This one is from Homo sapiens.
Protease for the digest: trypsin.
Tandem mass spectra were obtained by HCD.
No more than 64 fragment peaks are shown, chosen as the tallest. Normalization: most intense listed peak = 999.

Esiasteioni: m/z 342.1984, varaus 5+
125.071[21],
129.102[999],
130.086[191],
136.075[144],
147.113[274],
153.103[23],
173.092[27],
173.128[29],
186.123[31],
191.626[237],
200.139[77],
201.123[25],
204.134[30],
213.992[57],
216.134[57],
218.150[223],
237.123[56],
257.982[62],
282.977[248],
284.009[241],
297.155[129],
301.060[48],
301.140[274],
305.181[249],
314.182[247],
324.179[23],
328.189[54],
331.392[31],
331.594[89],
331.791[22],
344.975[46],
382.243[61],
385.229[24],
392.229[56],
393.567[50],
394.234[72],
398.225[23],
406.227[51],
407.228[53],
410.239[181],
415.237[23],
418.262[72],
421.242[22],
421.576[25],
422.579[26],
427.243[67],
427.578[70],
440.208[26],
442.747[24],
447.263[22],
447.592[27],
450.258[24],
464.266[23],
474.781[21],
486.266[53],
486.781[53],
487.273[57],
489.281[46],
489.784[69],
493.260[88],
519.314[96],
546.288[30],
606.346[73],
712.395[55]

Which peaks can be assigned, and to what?
147.113 y1+; 218.150 y2+; 305.181 y3+; 406.227 y4+; 493.260 y5+; 606.346 y6+; 489.281 y10++; 427.243 y13+++; 487.273 b10++; 129.102 y1-H2O+; 130.086 y1-NH3+; 200.139 y2-H2O+; 201.123 y2-NH3+; 394.234 y8-H2O++; 297.155 b3-H2O+; 410.239 b4-H2O+; 712.395 b7-H2O+; 407.228 b8-H2O++; 442.747 b9-H2O++; 427.578 y13+++ iso1

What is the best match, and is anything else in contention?
  EGKISSKTAAKLSTSAK (0.99)